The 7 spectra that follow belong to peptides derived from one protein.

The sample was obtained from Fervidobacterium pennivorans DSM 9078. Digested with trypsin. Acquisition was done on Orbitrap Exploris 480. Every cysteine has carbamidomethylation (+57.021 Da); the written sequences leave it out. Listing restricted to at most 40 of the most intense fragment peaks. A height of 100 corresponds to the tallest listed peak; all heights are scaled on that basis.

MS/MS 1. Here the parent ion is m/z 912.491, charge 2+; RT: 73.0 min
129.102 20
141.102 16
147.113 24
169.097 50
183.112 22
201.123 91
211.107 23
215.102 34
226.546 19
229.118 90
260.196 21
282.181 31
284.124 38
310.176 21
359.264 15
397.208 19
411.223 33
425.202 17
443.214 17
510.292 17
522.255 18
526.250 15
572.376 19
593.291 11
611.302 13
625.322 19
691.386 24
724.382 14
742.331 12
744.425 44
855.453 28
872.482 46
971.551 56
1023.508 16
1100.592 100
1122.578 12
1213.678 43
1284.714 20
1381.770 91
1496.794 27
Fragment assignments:
147.113	y1
260.196	y2
359.264	y3
572.376	y5
744.425	y7
872.482	y8
971.551	y9
1100.592	y10
1213.678	y11
1284.714	y12
1381.770	y13
691.386	y13^2
1496.794	y14
229.118	b2
443.214	b4
611.302	b6
724.382	b7
129.102	y1-18
855.453	y8-17
211.107	b2-18
310.176	b3-18
425.202	b4-18
522.255	b5-18
593.291	b6-18
201.123	a2
141.102	internal-PA-28
169.097	internal-PA
215.102	internal-VD
282.181	internal-PAI
284.124	internal-DPA
397.208	internal-DPAI
411.223	internal-VVDP
510.292	internal-PAIEV
Sequences that fit:
1) Q[Deamidated]VVDPAIEVQGDNVVIK, secure, 99%

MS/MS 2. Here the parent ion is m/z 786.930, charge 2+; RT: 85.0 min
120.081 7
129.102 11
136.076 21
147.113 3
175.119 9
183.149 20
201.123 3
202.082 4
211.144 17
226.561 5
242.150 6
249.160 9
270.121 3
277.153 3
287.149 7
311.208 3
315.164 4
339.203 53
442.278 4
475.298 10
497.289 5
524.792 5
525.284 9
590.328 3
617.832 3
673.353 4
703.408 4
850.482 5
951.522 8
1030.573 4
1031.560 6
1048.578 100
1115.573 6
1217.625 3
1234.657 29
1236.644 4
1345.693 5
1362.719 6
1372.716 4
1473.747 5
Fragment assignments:
175.119	y1
475.298	y4
590.328	y5
703.408	y6
850.482	y7
951.522	y8
1048.578	y9
524.792	y9^2
1234.657	y10
617.832	y10^2
1362.719	y11
211.144	b2
339.203	b3
525.284	b4
1030.573	y9-18
1031.560	y9-17
1217.625	y10-17
1345.693	y11-17
673.353	y11-17^2
183.149	a2
311.208	a3
497.289	a4
242.150	internal-LQ
120.081	F immonium
Sequences that fit:
1) PLQWPTFLDATKR, secure, 99%

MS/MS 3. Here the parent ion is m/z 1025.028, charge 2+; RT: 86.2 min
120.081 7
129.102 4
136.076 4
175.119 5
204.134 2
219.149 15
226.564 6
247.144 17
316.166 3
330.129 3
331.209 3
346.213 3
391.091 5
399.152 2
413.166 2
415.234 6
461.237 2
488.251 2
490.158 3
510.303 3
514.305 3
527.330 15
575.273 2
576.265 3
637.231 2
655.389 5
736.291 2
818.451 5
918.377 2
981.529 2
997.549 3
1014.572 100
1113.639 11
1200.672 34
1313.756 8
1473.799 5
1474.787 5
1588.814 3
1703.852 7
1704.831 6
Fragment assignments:
175.119	y1
331.209	y3
527.330	y5
655.389	y6
818.451	y7
1014.572	y9
1113.639	y10
1200.672	y11
1313.756	y12
1473.799	y13
1588.814	y14
1703.852	y15
247.144	b2
346.213	b3
461.237	b4
576.265	b5
736.291	b6
510.303	y5-17
997.549	y9-17
219.149	a2
330.129	internal-VDN[Deamidated]
391.091	internal-DN[Deamidated]C
488.251	internal-PVYQ
490.158	internal-VDN[Deamidated]C
120.081	F immonium
136.076	Y immonium
Sequences that fit:
1) FVVDN[Deamidated]CISVPVYQPVGVR, secure, 99%

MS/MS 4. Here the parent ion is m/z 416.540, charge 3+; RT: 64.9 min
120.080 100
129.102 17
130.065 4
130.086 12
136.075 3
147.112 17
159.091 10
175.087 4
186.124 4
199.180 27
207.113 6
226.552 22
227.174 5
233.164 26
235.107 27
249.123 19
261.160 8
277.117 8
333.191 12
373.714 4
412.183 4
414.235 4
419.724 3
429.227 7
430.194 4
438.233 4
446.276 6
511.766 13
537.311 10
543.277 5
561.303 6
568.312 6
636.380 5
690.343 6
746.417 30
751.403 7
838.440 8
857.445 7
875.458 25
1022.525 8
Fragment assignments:
147.112	y1
537.311	y4
636.380	y5
751.403	y6
838.440	y7
419.724	y7^2
129.102	y1-18
130.086	y1-17
235.107	a2
120.080	F immonium
136.075	Y immonium
Sequences that fit:
1) DFFSDVYARK, secure, 99%

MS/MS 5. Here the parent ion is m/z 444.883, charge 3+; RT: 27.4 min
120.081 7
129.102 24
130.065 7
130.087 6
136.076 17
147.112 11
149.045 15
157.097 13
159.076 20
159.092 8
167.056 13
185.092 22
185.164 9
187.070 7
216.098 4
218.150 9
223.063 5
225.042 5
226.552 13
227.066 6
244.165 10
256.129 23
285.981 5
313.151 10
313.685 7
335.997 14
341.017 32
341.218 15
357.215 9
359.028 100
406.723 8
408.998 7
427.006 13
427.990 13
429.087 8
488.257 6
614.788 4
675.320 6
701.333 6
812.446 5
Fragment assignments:
147.112	y1
244.165	y2
341.218	y3
313.685	y5^2
812.446	y6
406.723	y6^2
488.257	y7^2
129.102	y1-18
130.087	y1-17
227.066	b2-17
216.098	a2
136.076	Y immonium
159.092	W immonium
Sequences that fit:
1) NENYWREPPK, secure, 99%

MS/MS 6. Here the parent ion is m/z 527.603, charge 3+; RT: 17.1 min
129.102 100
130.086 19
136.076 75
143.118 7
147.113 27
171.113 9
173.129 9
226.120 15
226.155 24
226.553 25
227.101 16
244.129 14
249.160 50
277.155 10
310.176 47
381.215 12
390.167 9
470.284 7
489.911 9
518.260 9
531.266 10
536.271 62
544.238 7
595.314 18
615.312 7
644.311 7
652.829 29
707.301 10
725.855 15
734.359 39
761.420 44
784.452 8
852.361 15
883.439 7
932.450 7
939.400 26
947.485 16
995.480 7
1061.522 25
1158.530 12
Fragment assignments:
147.113	y1
310.176	y2
536.271	y4
761.420	y6
381.215	y6^2
947.485	y8
1061.522	y9
531.266	y9^2
595.314	y10^2
652.829	y11^2
734.359	y12^2
489.911	y12^3
277.155	b2
129.102	y1-18
130.086	y1-17
518.260	y4-18
644.311	y11-17^2
249.160	a2
226.155	internal-PK
227.101	internal-EP
244.129	internal-DK
390.167	internal-PEY
615.312	internal-PKPEY
136.076	Y immonium
Sequences that fit:
1) IYDKNGEPKPEYK, secure, 99%

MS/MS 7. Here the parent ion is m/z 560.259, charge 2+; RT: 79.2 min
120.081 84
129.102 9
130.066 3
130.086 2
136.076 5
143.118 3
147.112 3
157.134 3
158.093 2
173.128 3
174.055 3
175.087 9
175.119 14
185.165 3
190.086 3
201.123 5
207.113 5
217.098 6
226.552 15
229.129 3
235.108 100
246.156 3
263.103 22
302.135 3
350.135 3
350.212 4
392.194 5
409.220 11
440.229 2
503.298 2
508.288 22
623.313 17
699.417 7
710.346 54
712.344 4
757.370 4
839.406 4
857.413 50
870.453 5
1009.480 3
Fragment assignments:
175.119	y1
246.156	y2
409.220	y3
508.288	y4
623.313	y5
710.346	y6
857.413	y7
263.103	b2
158.093	y1-17
229.129	y2-17
392.194	y3-17
839.406	y7-18
235.108	a2
302.135	internal-SDV
350.135	internal-FSD
120.081	F immonium
136.076	Y immonium
Sequences that fit:
1) DFFSDVYAR, secure, 99%

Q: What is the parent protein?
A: ABC-type dipeptide transport system, periplasmic component (Ferpe_0761, H9UBI5).

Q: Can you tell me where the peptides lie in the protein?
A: IYDKNGEPKPEYK (157-169), QVVDPAIEVQGDNVVIK (178-194), NENYWREPPK (274-283), DFFSDVYAR (366-374), DFFSDVYARK (366-375), PLQWPTFLDATKR (478-490), FVVDNCISVPVYQPVGVR (571-588).

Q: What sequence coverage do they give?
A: The peptides cover 81 of the 615 residues, i.e. 13%.